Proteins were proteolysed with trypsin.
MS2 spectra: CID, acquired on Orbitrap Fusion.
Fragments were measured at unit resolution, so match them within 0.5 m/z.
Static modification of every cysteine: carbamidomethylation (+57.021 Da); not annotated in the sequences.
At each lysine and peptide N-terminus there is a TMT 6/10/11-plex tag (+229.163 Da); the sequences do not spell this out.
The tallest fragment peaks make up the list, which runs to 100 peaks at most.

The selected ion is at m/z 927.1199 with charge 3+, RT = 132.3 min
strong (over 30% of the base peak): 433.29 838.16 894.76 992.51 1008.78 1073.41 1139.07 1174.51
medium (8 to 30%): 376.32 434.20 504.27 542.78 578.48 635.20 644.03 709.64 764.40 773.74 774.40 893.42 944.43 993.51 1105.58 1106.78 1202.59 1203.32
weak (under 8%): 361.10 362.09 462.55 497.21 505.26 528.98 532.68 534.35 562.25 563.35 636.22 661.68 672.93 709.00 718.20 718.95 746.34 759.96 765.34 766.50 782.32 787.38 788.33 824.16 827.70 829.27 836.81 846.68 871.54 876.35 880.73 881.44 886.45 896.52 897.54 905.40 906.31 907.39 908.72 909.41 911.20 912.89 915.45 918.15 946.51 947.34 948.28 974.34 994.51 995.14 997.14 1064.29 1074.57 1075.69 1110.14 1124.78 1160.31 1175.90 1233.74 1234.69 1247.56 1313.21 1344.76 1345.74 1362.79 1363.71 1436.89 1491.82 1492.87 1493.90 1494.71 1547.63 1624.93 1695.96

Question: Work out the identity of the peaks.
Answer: 376.32 (y(1)), 433.29 (y(2)), 504.27 (y(3)), 505.26 (y(3) 13C), 542.78 (b(8)^2), 562.25 (b(4)), 563.35 (b(4) 13C), 578.48 (b(9)^2), 644.03 (b(10)^2), 709.64 (b(11)^2), 746.34 (y(5)-18), 764.40 (y(5)), 765.34 (y(5) 13C), 773.74 (b(12)^2), 787.38 (b(6)), 788.33 (b(6) 13C), 838.16 (b(13)^2), 893.42 (y(6)), 894.76 (b(14)^2), 907.39 (b(7)-17), 944.43 (b(15)^2), 992.51 (y(7)), 993.51 (y(7) 13C), 1008.78 (b(16)^2), 1073.41 (b(17)^2), 1105.58 (y(8)), 1174.51 (b(19)^2), 1202.59 (b(20)^2), 1233.74 (y(9)), 1234.69 (y(9) 13C), 1362.79 (y(10)), 1363.71 (y(10) 13C)

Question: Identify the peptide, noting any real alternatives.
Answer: GFGAPQHCAMMEQIVEEMAGK
Est. probability: 99%